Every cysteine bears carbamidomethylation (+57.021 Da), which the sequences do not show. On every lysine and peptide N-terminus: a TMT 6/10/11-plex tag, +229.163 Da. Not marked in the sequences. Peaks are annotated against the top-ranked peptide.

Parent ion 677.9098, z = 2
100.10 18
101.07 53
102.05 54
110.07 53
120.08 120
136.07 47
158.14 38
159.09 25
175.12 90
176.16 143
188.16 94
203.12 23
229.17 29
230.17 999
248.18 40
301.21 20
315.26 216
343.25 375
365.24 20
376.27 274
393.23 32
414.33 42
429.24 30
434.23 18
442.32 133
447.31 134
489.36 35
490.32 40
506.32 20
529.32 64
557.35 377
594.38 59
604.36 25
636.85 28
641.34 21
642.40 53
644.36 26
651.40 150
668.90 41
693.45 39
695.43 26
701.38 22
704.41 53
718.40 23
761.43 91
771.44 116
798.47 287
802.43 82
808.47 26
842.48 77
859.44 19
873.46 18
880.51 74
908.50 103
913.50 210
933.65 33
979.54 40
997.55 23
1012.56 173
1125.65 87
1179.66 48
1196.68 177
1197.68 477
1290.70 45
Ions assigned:
* 376.27 = y1 +K
* 447.31 = y2 +A
* 594.38 = y3 +F
* 651.40 = y4 +G
* 798.47 = y5 +F
* 913.50 = y6 +D
* 1012.56 = y7 +V
* 343.25 = b1 +L
* 442.32 = b2 +V
* 557.35 = b3 +D
* 704.41 = b4 +F
* 761.43 = b5 +G
* 908.50 = b6 +F
* 979.54 = b7 +A
* 315.26 = a1
* 414.33 = a2
* 880.51 = a6
* 668.90 = parent-H2O²⁺
* 120.08 = imm. F
* 230.17 = tag ion
Potential peptides:
* LVDFGFAK (0.55)
* IVDFGFAK (0.40)
Leucine and isoleucine cannot be told apart here.
Observed mass: 1353.805 Da

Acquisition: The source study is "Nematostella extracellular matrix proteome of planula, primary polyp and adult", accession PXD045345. Sample source (organism): Nematostella vectensis. The digest was prepared with trypsin. Spectra were acquired on Q Exactive.